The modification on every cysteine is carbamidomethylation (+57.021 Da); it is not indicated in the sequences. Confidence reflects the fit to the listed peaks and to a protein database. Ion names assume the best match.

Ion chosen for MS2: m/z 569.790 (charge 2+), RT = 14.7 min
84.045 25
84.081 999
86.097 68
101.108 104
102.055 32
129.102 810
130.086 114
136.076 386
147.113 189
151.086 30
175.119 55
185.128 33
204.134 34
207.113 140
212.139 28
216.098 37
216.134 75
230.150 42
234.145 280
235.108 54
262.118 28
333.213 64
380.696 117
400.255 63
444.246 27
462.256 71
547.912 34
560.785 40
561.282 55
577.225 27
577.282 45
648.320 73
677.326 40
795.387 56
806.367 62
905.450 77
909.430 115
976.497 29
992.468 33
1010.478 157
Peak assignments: immonium E-H2O at 84.045; immonium K-NH3 at 84.081; a1 at 101.108; immonium E at 102.055; y1-H2O at 129.102; y1-NH3 at 130.086; y1 at 147.113; b2-H2O at 212.139; y2-H2O at 216.134; b2 at 230.150; y2 at 234.145; y3 at 333.213; y4-H2O at 444.246; y4 at 462.256; precursor-H2O 2+ at 560.785; precursor-NH3 2+ at 561.282; y5 at 577.282; y6 at 648.320; b6 at 677.326; y7 at 795.387; b7 at 806.367; y8 at 909.430; b9 at 992.468; y9 at 1010.478
Peptide: KTNFADEVSK (prob. 99%)
Modified residues: none
Formula: C49H79N13O18
Share of listed intensity explained: 74%
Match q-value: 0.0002
Protein match: YvlB/LiaX N-terminal domain-containing protein (Cthe_2130, A3DHA6)
Protein positions: 80-89
Protein's organism: Acetivibrio thermocellus

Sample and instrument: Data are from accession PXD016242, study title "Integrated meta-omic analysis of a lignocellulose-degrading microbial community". Conditions of this sample: organism: SEM1b microbial consortium (Ruminiclostridium thermocellum, Coprothermobacter proteolyticus, Methanothermobacter thermautotrophicus and others); material: cells from culture; medium: spruce cellulose medium; time: 23 h. Proteolysis was carried out with trypsin. Acquisition: HCD on Q Exactive.